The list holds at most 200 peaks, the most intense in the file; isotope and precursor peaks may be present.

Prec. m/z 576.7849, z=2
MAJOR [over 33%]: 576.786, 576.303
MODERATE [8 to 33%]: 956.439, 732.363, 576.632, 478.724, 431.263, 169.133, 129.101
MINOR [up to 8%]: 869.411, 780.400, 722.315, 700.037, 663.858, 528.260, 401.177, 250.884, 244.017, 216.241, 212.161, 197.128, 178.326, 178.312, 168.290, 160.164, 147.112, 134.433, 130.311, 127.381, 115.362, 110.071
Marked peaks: 147.112 (y1), 431.263 (y4), 732.363 (y7), 869.411 (y8), 956.439 (y9), 478.724 (y9^2), 528.260 (y10^2), 197.128 (b2), 722.315 (b7), 129.101 (y1-H2O), 169.133 (a2), 576.786 (p^2), 110.071 (imm. H)
Match: PVSHGEDLGNK (99%)
Modified residues: none
Molecular formula: C48H77N15O18
Matched intensity: 56%
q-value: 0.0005
Measured neutral mass: 1151.555 Da
Peptide ends: one end was not made by the enzyme
Stretches of unproven order: G5-D7, L8-N10

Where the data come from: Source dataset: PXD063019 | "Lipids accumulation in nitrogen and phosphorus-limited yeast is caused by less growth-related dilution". The study's record names Yarrowia lipolytica and Rhodotorula toruloides. Recorded for this sample: strain: IFO0880; material: cells; method: label-free data-dependent acquisition, Orbitrap Fusion Lumos. Proteins were subjected to digestion with trypsin. Fragmentation used: HCD.